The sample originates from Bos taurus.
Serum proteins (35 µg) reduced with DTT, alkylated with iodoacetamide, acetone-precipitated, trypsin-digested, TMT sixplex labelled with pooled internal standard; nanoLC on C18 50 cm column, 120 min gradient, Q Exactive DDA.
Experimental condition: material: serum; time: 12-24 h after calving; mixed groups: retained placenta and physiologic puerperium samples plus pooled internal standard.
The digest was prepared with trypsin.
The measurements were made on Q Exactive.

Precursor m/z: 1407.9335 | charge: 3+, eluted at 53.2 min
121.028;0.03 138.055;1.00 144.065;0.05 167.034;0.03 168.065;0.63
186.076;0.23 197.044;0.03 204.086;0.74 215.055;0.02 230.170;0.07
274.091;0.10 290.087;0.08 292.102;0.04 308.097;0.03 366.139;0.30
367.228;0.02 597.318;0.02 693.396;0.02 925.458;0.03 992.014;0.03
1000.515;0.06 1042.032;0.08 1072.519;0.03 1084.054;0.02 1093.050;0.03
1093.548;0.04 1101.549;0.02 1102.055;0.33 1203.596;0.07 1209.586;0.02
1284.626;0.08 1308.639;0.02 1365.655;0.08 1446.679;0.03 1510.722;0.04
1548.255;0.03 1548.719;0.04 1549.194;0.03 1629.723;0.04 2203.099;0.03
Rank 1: [TMT6plex]-HTEQAEFHVSDN[Glycan:HexNAc4Hex5NeuAc1NeuGc1]K[TMT6plex] as its M+1 isotope
Conf.: 90%
Modifications: a TMT 6/10/11-plex tag on the N-terminus, an N-glycan of composition HexNAc4Hex5NeuAc1NeuGc1 on N12 and a TMT 6/10/11-plex tag on K13 | Chemical formula: C165[13C]8H272N28[15N]2O90 | Share of listed intensity explained: 89%
Interpreted peaks:
| m/z | ion |
|---|---|
| 138.055 | HexNAc fragment |
| 204.086 | HexNAc |
| 168.065 | HexNAc-2H2O |
| 1102.055 | Y1++ |
| 366.139 | HexHexNAc |
| 186.076 | HexNAc-H2O |
| 274.091 | NeuAc-H2O |
| 290.087 | NeuGc-H2O |
| 1365.655 | Y4++ |
| 1284.626 | Y3++ |
| 1203.596 | Y2++ |
| 230.170 | cleaved tag |
| 1000.515 | Y0++ |
| 144.065 | HexNAc fragment |
| 292.102 | NeuAc |
| 1510.722 | b11 |
| 925.458 | b6 |
| 1446.679 | Y5++ |
| 2203.099 | Y1 |
| 308.097 | NeuGc |
| 1072.519 | b7 |
| 1209.586 | b8 |
| 1308.639 | b9 |
| 367.228 | b1 |
| 597.318 | b3 |